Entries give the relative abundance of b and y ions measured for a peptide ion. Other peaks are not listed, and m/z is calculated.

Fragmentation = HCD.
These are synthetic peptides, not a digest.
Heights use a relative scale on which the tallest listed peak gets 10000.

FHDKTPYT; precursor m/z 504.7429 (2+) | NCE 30
m/z 120.0655 | relInt 1500 | label y(1)
m/z 283.1288 | relInt 800 | label y(2)
m/z 285.1346 | relInt 4199 | label b(2)
m/z 362.6792 | relInt 400 | label y(6) 2+
m/z 363.6821 | relInt 1500 | label b(6) 2+
m/z 380.1816 | relInt 2200 | label y(3)
m/z 400.1616 | relInt 600 | label b(3)
m/z 431.2087 | relInt 10000 | label y(7) 2+
m/z 445.2138 | relInt 1899 | label b(7) 2+
m/z 481.2293 | relInt 600 | label y(4)
m/z 528.2565 | relInt 500 | label b(4)
m/z 609.3243 | relInt 300 | label y(5)
m/z 629.3042 | relInt 1200 | label b(5)
m/z 724.3512 | relInt 2200 | label y(6)
m/z 726.3569 | relInt 200 | label b(6)
m/z 861.4101 | relInt 200 | label y(7)
m/z 889.4203 | relInt 400 | label b(7)

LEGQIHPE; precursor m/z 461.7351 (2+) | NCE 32
m/z 243.1339 | relInt 4399 | label b(2)
m/z 245.1132 | relInt 5200 | label y(2)
m/z 300.1554 | relInt 200 | label b(3)
m/z 312.1610 | relInt 100 | label y(5) 2+
m/z 382.1721 | relInt 4500 | label y(3)
m/z 428.2140 | relInt 500 | label b(4)
m/z 495.2562 | relInt 1000 | label y(4)
m/z 623.3148 | relInt 300 | label y(5)
m/z 678.3569 | relInt 200 | label b(6)
m/z 680.3362 | relInt 10000 | label y(6)
m/z 809.3788 | relInt 5298 | label y(7)

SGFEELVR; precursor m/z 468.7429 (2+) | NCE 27
m/z 145.0608 | relInt 1600 | label b(2)
m/z 175.1190 | relInt 1600 | label y(1)
m/z 274.1874 | relInt 1400 | label y(2)
m/z 292.1292 | relInt 1801 | label b(3)
m/z 387.2714 | relInt 2400 | label y(3)
m/z 396.7162 | relInt 3601 | label y(6) 2+
m/z 421.1718 | relInt 500 | label b(4)
m/z 425.2269 | relInt 200 | label y(7) 2+
m/z 516.3140 | relInt 7002 | label y(4)
m/z 550.2144 | relInt 300 | label b(5)
m/z 645.3566 | relInt 10000 | label y(5)
m/z 663.2985 | relInt 200 | label b(6)
m/z 792.4250 | relInt 2200 | label y(6)
m/z 849.4465 | relInt 1200 | label y(7)

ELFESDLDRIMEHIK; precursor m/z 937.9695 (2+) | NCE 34
m/z 147.1128 | relInt 3000 | label y(1)
m/z 243.1339 | relInt 5298 | label b(2)
m/z 260.1969 | relInt 3899 | label y(2)
m/z 390.2024 | relInt 700 | label b(3)
m/z 397.2558 | relInt 4600 | label y(3)
m/z 519.2449 | relInt 600 | label b(4)
m/z 657.3389 | relInt 1000 | label y(5)
m/z 678.8506 | relInt 1899 | label y(11) 2+
m/z 808.3747 | relInt 8999 | label b(13) 2+
m/z 816.9061 | relInt 3000 | label y(13) 2+
m/z 864.9167 | relInt 4099 | label b(14) 2+
m/z 873.4482 | relInt 2100 | label y(14) 2+
m/z 926.5240 | relInt 2200 | label y(7)
m/z 1105.5160 | relInt 1899 | label b(9)
m/z 1269.6620 | relInt 2000 | label y(10)
m/z 1349.6406 | relInt 2200 | label b(11)
m/z 1356.6940 | relInt 1200 | label y(11)
m/z 1478.6832 | relInt 10000 | label b(12)
m/z 1485.7366 | relInt 2300 | label y(12)
m/z 1615.7421 | relInt 1801 | label b(13)

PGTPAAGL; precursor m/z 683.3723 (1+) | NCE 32
m/z 132.1019 | relInt 1316 | label y(1)
m/z 155.0815 | relInt 1974 | label b(2)
m/z 189.1234 | relInt 2896 | label y(2)
m/z 256.1292 | relInt 10000 | label b(3)
m/z 260.1605 | relInt 5132 | label y(3)
m/z 353.1819 | relInt 1974 | label b(4)
m/z 424.2191 | relInt 3420 | label b(5)
m/z 428.2504 | relInt 2236 | label y(5)
m/z 495.2562 | relInt 6445 | label b(6)
m/z 552.2776 | relInt 2106 | label b(7)

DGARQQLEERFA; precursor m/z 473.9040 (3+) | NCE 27
m/z 173.0557 | relInt 1300 | label b(2)
m/z 237.1234 | relInt 200 | label y(2)
m/z 244.0928 | relInt 400 | label b(3)
m/z 264.6299 | relInt 400 | label b(5) 2+
m/z 326.1585 | relInt 200 | label y(5) 2+
m/z 328.6592 | relInt 2100 | label b(6) 2+
m/z 382.7005 | relInt 400 | label y(6) 2+
m/z 385.2012 | relInt 600 | label b(7) 2+
m/z 393.2245 | relInt 900 | label y(3)
m/z 400.1939 | relInt 500 | label b(4)
m/z 522.2671 | relInt 5000 | label y(4)
m/z 528.2525 | relInt 1200 | label b(5)
m/z 588.8096 | relInt 1600 | label y(9) 2+
m/z 592.2944 | relInt 300 | label b(10) 2+
m/z 624.3282 | relInt 2500 | label y(10) 2+
m/z 651.3097 | relInt 10000 | label y(5)
m/z 652.8389 | relInt 1100 | label y(11) 2+
m/z 656.3110 | relInt 4099 | label b(6)
m/z 764.3937 | relInt 2100 | label y(6)
m/z 769.3951 | relInt 600 | label b(7)

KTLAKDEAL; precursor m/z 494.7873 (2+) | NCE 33
m/z 132.1019 | relInt 5927 | label y(1)
m/z 203.1390 | relInt 3703 | label y(2)
m/z 230.1499 | relInt 1851 | label b(2)
m/z 329.2001 | relInt 1111 | label b(6) 2+
m/z 343.2340 | relInt 1482 | label b(3)
m/z 393.7214 | relInt 1482 | label b(7) 2+
m/z 414.2711 | relInt 3334 | label b(4)
m/z 429.2400 | relInt 2593 | label b(8) 2+
m/z 542.3661 | relInt 1482 | label b(5)
m/z 575.3035 | relInt 5185 | label y(5)
m/z 646.3406 | relInt 8888 | label y(6)
m/z 759.4247 | relInt 9259 | label y(7)
m/z 786.4356 | relInt 2222 | label b(7)
m/z 857.4727 | relInt 3334 | label b(8)
m/z 860.4724 | relInt 10000 | label y(8)

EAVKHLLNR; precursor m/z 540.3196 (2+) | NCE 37
m/z 175.1190 | relInt 1801 | label y(1)
m/z 201.0870 | relInt 3201 | label b(2)
m/z 289.1619 | relInt 700 | label y(2)
m/z 300.1554 | relInt 200 | label b(3)
m/z 326.6981 | relInt 3201 | label y(5) 2+
m/z 390.7456 | relInt 1100 | label y(6) 2+
m/z 402.2459 | relInt 2200 | label y(3)
m/z 440.2798 | relInt 600 | label y(7) 2+
m/z 475.7983 | relInt 600 | label y(8) 2+
m/z 515.3300 | relInt 4700 | label y(4)
m/z 652.3889 | relInt 10000 | label y(5)
m/z 678.3933 | relInt 200 | label b(6)
m/z 780.4839 | relInt 3401 | label y(6)
m/z 879.5523 | relInt 800 | label y(7)

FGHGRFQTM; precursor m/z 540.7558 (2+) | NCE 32
m/z 150.0583 | relInt 1500 | label y(1)
m/z 205.0972 | relInt 500 | label b(2)
m/z 251.1060 | relInt 1600 | label y(2)
m/z 342.1561 | relInt 1600 | label b(3)
m/z 351.6772 | relInt 300 | label b(6) 2+
m/z 415.7065 | relInt 2500 | label b(7) 2+
m/z 438.7109 | relInt 10000 | label y(7) 2+
m/z 466.2303 | relInt 1500 | label b(8) 2+
m/z 467.2216 | relInt 2900 | label y(8) 2+
m/z 555.2786 | relInt 600 | label b(5)
m/z 682.3341 | relInt 500 | label y(5)
m/z 702.3470 | relInt 500 | label b(6)
m/z 739.3556 | relInt 7402 | label y(6)
m/z 830.4056 | relInt 1600 | label b(7)
m/z 876.4145 | relInt 1300 | label y(7)
m/z 931.4533 | relInt 300 | label b(8)
m/z 933.4360 | relInt 1300 | label y(8)

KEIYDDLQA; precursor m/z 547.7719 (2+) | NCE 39
m/z 218.1135 | relInt 800 | label y(2)
m/z 258.1448 | relInt 1600 | label b(2)
m/z 371.2289 | relInt 3201 | label b(3)
m/z 534.2922 | relInt 1700 | label b(4)
m/z 649.3192 | relInt 2500 | label b(5)
m/z 764.3461 | relInt 10000 | label b(6)
m/z 877.4302 | relInt 1200 | label b(7)

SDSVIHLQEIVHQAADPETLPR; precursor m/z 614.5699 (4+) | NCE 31
m/z 175.1190 | relInt 1000 | label y(1)
m/z 203.0663 | relInt 4700 | label b(2)
m/z 243.6554 | relInt 300 | label y(4) 2+
m/z 272.1717 | relInt 3401 | label y(2)
m/z 290.0983 | relInt 1000 | label b(3)
m/z 356.7030 | relInt 4199 | label y(6) 2+
m/z 385.2558 | relInt 2300 | label y(3)
m/z 389.1667 | relInt 600 | label b(4)
m/z 486.3035 | relInt 10000 | label y(4)
m/z 502.2508 | relInt 200 | label b(5)
m/z 611.3273 | relInt 200 | label b(11) 2+
m/z 615.3461 | relInt 6201 | label y(5)
m/z 617.8124 | relInt 900 | label y(11) 2+
m/z 639.3097 | relInt 600 | label b(6)
m/z 652.0095 | relInt 1700 | label y(17) 3+
m/z 667.3466 | relInt 200 | label y(12) 2+
m/z 679.8568 | relInt 400 | label b(12) 2+
m/z 689.7042 | relInt 1100 | label y(18) 3+
m/z 712.3988 | relInt 6899 | label y(6)
m/z 722.7271 | relInt 200 | label y(19) 3+
m/z 723.8886 | relInt 200 | label y(13) 2+
m/z 743.8860 | relInt 1100 | label b(13) 2+
m/z 751.7377 | relInt 3201 | label y(20) 3+
m/z 752.3937 | relInt 3000 | label b(7)
m/z 779.4046 | relInt 1400 | label b(14) 2+
m/z 788.4099 | relInt 400 | label y(14) 2+
m/z 790.0800 | relInt 700 | label y(21) 3+
m/z 814.9232 | relInt 800 | label b(15) 2+
m/z 827.4258 | relInt 600 | label y(7)
m/z 852.4392 | relInt 600 | label y(15) 2+
m/z 872.4366 | relInt 5400 | label b(16) 2+
m/z 880.4523 | relInt 300 | label b(8)
m/z 898.4629 | relInt 1100 | label y(8)
m/z 908.9813 | relInt 1200 | label y(16) 2+
m/z 920.9630 | relInt 100 | label b(17) 2+
m/z 969.5000 | relInt 1400 | label y(9)
m/z 977.5107 | relInt 800 | label y(17) 2+
m/z 985.4843 | relInt 400 | label b(18) 2+
m/z 1009.4949 | relInt 200 | label b(9)
m/z 1034.0527 | relInt 200 | label y(18) 2+
m/z 1097.5586 | relInt 700 | label y(10)
m/z 1122.5790 | relInt 400 | label b(10)
m/z 1221.6473 | relInt 700 | label b(11)
m/z 1234.6174 | relInt 400 | label y(11)

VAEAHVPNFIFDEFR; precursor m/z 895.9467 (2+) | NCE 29
m/z 171.1128 | relInt 200 | label b(2)
m/z 175.1190 | relInt 200 | label y(1)
m/z 300.1554 | relInt 300 | label b(3)
m/z 322.1874 | relInt 400 | label y(2)
m/z 371.1925 | relInt 200 | label b(4)
m/z 451.2299 | relInt 600 | label y(3)
m/z 508.2514 | relInt 3201 | label b(5)
m/z 607.3198 | relInt 3201 | label b(6)
m/z 710.8541 | relInt 300 | label y(11) 2+
m/z 713.3253 | relInt 200 | label y(5)
m/z 746.3726 | relInt 300 | label y(12) 2+
m/z 810.8939 | relInt 200 | label y(13) 2+
m/z 826.4094 | relInt 100 | label y(6)
m/z 846.4125 | relInt 200 | label y(14) 2+
m/z 973.4778 | relInt 100 | label y(7)
m/z 1087.5208 | relInt 200 | label y(8)
m/z 1184.5735 | relInt 10000 | label y(9)
m/z 1283.6418 | relInt 1500 | label y(10)
m/z 1420.7008 | relInt 500 | label y(11)

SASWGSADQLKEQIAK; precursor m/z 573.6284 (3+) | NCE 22
m/z 147.1128 | relInt 200 | label y(1)
m/z 159.0764 | relInt 2100 | label b(2)
m/z 218.1499 | relInt 100 | label y(2)
m/z 246.1084 | relInt 800 | label b(3)
m/z 432.1878 | relInt 300 | label b(4)
m/z 536.8035 | relInt 100 | label y(9) 2+
m/z 572.3220 | relInt 400 | label y(10) 2+
m/z 615.8381 | relInt 1000 | label y(11) 2+
m/z 644.3488 | relInt 10000 | label y(12) 2+
m/z 737.3884 | relInt 3999 | label y(13) 2+
m/z 780.9045 | relInt 7500 | label y(14) 2+
m/z 816.4230 | relInt 200 | label y(15) 2+